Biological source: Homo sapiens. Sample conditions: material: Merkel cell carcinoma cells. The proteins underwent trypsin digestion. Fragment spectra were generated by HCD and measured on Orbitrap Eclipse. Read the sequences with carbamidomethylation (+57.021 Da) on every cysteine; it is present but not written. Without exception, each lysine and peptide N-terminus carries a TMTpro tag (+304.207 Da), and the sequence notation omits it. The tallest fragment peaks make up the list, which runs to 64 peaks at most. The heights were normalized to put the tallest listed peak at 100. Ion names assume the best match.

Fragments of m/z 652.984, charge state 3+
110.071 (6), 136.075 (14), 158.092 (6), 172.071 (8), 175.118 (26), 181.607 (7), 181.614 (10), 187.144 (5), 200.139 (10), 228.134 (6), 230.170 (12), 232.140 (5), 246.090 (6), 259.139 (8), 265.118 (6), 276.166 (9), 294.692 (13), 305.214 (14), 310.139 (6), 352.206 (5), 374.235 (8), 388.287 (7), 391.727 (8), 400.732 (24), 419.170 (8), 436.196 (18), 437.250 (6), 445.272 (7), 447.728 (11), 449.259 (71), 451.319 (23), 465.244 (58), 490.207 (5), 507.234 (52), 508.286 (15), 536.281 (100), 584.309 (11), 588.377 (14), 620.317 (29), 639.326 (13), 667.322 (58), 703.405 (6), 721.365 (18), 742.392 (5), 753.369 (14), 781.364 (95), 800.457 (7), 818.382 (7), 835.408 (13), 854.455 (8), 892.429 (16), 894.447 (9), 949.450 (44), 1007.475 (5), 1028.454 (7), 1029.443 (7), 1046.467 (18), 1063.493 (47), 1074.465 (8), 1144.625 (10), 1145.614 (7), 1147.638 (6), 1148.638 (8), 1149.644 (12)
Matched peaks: 175.118 y1 +R | 276.166 y2 +T | 436.196 y3 +C | 507.234 y4 +A | 620.317 y5 +L | 721.365 y6 +T | 835.408 y7 +N | 892.429 y8 +G | 949.450 y9 +G | 1063.493 y10 +N | 465.244 b1 +C | 536.281 b2 +A | 667.322 b3 +M | 781.364 b4 +N | 894.447 b5 +I | 158.092 y1-NH3 | 259.139 y2-NH3 | 419.170 y3-NH3 | 490.207 y4-NH3 | 818.382 y7-NH3 | 1046.467 y10-NH3 | 437.250 a1 | 508.286 a2 | 639.326 a3 | 753.369 a4 | 172.071 internal NG | 200.139 internal NI-CO | 228.134 internal NI | 246.090 internal MN | 305.214 cleaved tag
Candidate peptides:
1. CAMNINGGNTLACTR (prob. 0.99)
Modified residues: only the fixed ones
Explained intensity: 67%
Bonds covered: 14 of 14
Source protein: Succinate dehydrogenase [ubiquinone] iron-sulfur subunit, mitochondrial (SDHB, P21912)
Location: 101-115
Organism: Homo sapiens
Precursor neutral mass: 1955.930 Da
Order not fixed by the main ion series: none